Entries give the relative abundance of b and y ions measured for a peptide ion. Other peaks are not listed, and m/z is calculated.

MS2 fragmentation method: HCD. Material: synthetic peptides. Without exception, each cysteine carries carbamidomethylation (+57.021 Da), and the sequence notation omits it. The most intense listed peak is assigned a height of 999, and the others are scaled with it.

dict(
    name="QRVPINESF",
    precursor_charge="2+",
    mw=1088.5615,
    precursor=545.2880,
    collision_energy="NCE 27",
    mz=[166.086, 241.148, 253.118, 285.167, 297.690, 354.711, 382.161, 384.235, 419.233, 462.749, 481.288, 496.204, 594.372, 609.288, 706.341, 708.415, 805.409, 837.458, 924.490, 961.510],
    intensity=[853, 29, 959, 167, 24, 292, 68, 473, 819, 280, 25, 57, 809, 9, 175, 648, 62, 999, 378, 7],
    label=["y1", "b4^2+", "y2", "b2", "b5^2+", "b6^2+", "y3", "b3", "b7^2+", "b8^2+", "b4", "y4", "b5", "y5", "y6", "b6", "y7", "b7", "b8", "y8"]
)

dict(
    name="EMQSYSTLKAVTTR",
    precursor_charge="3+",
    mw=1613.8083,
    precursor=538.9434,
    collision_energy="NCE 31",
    mz=[175.119, 261.090, 276.167, 338.211, 377.214, 394.753, 445.277, 476.283, 488.793, 547.320, 570.325, 613.841, 675.415, 677.870, 788.499, 889.547, 976.579],
    intensity=[198, 30, 32, 79, 212, 30, 120, 198, 479, 595, 373, 999, 359, 372, 115, 38, 146],
    label=["y1", "b2", "y2", "y6^2+", "y3", "y7^2+", "y8^2+", "y4", "y9^2+", "y5", "y10^2+", "y11^2+", "y6", "y12^2+", "y7", "y8", "y9"]
)

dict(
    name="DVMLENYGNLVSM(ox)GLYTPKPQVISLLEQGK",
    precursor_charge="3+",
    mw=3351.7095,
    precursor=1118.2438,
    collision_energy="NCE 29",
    mz=[215.103, 332.193, 346.143, 459.227, 461.235, 588.270, 718.927, 769.451, 774.436, 865.376, 936.035, 1053.069, 1102.603, 1211.699, 1216.167, 1244.678, 1326.209, 1383.231, 1436.847, 1447.752],
    intensity=[505, 234, 999, 412, 215, 328, 199, 282, 328, 187, 225, 515, 329, 246, 175, 717, 377, 454, 276, 401],
    label=["b2", "y3", "b3", "b4", "y4", "b5", "y13^2+", "y14^2+", "y7", "b7", "y17^2+", "y19^2+", "y20^2+", "y11", "y22^2+", "y23^2+", "y24^2+", "y25^2+", "y13", "y26^2+"]
)

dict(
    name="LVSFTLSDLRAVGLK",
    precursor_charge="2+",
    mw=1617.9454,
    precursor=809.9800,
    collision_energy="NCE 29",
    mz=[147.113, 213.160, 260.197, 300.192, 317.218, 416.287, 487.324, 548.308, 586.854, 651.874, 660.388, 703.904, 756.509, 871.536, 958.568, 1071.652, 1132.636, 1172.700, 1203.673, 1302.742, 1319.768, 1359.763, 1406.800, 1472.847],
    intensity=[265, 275, 79, 179, 236, 30, 60, 62, 124, 18, 203, 999, 364, 150, 482, 330, 27, 403, 28, 132, 131, 95, 469, 125],
    label=["y1", "b2", "y2", "b3", "y3", "y4", "y5", "b5", "y11^2+", "b12^2+", "y12^2+", "y13^2+", "y7", "y8", "y9", "y10", "b10", "y11", "b11", "b12", "y12", "b13", "y13", "b14"]
)